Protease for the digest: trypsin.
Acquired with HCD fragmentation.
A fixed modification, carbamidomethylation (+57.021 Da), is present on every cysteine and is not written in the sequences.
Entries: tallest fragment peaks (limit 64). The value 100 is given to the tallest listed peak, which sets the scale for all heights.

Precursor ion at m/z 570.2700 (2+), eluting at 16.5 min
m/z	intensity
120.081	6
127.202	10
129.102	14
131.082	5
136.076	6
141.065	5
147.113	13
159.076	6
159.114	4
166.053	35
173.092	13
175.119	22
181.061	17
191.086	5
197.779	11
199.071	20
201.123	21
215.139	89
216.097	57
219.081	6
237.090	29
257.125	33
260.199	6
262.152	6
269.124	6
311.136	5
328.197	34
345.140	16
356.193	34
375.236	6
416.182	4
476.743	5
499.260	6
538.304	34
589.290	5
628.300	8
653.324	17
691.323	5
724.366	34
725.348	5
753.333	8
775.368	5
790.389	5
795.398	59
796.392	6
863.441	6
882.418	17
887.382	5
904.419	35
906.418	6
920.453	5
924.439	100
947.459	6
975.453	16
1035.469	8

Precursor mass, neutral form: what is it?
By the relation M = (m/z − 1.00728) × 2, M is 1138.525 Da.

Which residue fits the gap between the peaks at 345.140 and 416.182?
With a residue mass of 71.037, alanine (A) matches the gap of 71.042.

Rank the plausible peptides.
SQEAADYLSR, firm

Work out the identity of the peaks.
* 924.439 = y_8
* 795.398 = y_7
* 216.097 = b_2
* 724.366 = y_6
* 538.304 = y_4
* 175.119 = y_1
* 201.123 = int LS
* 199.071 = b_2-NH3
* 653.324 = y_5
* 345.140 = b_3
* 1035.469 = y_9-NH3
* 136.076 = immonium Y
* 262.152 = y_2
* 375.236 = y_3
* 906.418 = y_8-H2O
* 416.182 = b_4